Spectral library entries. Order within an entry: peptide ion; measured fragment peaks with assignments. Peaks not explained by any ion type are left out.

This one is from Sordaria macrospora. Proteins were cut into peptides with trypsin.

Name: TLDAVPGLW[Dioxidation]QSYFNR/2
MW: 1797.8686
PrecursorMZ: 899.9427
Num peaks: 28
136.075 6 imm. Y
143.118 2 int. AV-CO
155.081 3 int. PG
159.091 2 imm. W
171.113 3 int. AV
175.119 4 y1
187.072 3 int. DA
187.144 12 a2
215.138 10 b2
286.138 2 int. DAV
300.155 2 int. LDA
312.156 2 b3-H2O
330.166 24 b3
373.208 2 a4
383.192 5 b4-H2O
401.203 25 b4
472.275 2 a5
482.258 5 b5-H2O
486.237 1 int. PGLW[Dioxidation]
500.270 2 b5
650.305 4 y10++
686.321 3 y5
814.383 2 y6
1032.456 8 y7
1202.566 3 y9
1282.586 5 y10-NH3
1299.611 85 y10
1300.614 100 y10 iso1
Certainty: strong

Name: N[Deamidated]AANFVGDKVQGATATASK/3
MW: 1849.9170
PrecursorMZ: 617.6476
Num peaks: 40
130.086 10 y1-NH3
147.112 19 y1
159.076 82 a2
186.087 27 int. AN
187.071 83 b2
219.149 17 int. FV-CO
234.123 14 int. NF-CO
234.145 25 y2
244.128 6 int. DK
247.143 6 int. FV
258.109 28 b3
262.118 12 int. NF
301.151 16 int. GDK
305.183 19 y3
333.153 21 int. ANF
355.124 39 b4-NH3
361.187 11 int. NFV
372.151 20 b4
400.219 31 int. VGDK
406.230 25 y4
477.265 13 y5
502.192 32 b5-NH3
519.218 15 b5
531.297 15 y11++
578.311 27 y6
608.313 8 y13-H2O++
649.346 13 y7
666.859 79 y14++
688.361 5 y8-H2O
706.371 100 y8
740.396 47 y15++
797.412 27 y16++
816.421 11 y9-H2O
817.410 41 y9-NH3
834.432 73 y9
915.486 6 y10-H2O
933.497 63 y10
1061.588 14 y11
1233.636 45 y13
1664.851 29 y17
Certainty: strong